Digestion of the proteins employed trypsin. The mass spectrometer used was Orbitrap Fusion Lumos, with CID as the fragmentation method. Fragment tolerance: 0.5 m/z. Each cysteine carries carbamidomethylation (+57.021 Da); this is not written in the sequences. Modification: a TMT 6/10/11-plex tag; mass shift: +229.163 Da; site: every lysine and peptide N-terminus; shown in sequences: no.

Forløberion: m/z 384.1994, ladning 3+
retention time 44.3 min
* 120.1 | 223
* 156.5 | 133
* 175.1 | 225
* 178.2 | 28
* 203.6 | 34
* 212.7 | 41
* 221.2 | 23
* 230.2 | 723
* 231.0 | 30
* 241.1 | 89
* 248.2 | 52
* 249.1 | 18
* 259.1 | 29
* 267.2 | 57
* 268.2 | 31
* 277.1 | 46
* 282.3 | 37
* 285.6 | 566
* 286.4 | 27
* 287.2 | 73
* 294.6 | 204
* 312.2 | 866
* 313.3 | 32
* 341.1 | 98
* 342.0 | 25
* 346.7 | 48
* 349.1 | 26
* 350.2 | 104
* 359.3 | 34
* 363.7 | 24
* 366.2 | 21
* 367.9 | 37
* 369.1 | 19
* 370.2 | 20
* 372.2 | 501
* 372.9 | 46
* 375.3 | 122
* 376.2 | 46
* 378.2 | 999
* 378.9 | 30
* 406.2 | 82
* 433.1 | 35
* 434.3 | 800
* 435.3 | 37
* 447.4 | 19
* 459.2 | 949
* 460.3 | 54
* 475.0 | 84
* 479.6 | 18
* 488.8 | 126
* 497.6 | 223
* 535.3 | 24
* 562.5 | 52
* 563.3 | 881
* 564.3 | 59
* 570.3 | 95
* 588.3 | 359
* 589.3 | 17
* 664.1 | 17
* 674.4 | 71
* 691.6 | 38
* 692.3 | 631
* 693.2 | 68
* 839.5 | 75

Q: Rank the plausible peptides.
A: GFEEFHR (prob. 99%)

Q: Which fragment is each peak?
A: 120.1 imm. F, 156.5 y2++, 175.1 y1, 230.2 y3++, 259.1 a1, 285.6 y4-H2O++, 287.2 b1, 294.6 y4++, 312.2 y2, 346.7 b4++, 350.2 y5-H2O++, 359.3 y5++, 378.2 precursor-H2O+++, 406.2 a2, 434.3 b2, 435.3 b2 13C, 459.2 y3, 460.3 y3 13C, 488.8 b6++, 535.3 a3, 563.3 b3, 564.3 b3 13C, 570.3 y4-H2O, 588.3 y4, 589.3 y4 13C, 692.3 b4, 693.2 b4 13C, 839.5 b5

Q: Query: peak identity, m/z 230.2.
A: You are looking at y3++ at m/z 230.2, which corresponds to the last 3 residues (FHR), charge 2+.

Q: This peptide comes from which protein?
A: Thioredoxin domain-containing protein 17 (TXNDC17, Q9BRA2), residues 11 to 17.

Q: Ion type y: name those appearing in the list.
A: y1, y2, y3, y4 and y5.

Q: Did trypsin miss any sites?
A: There are none.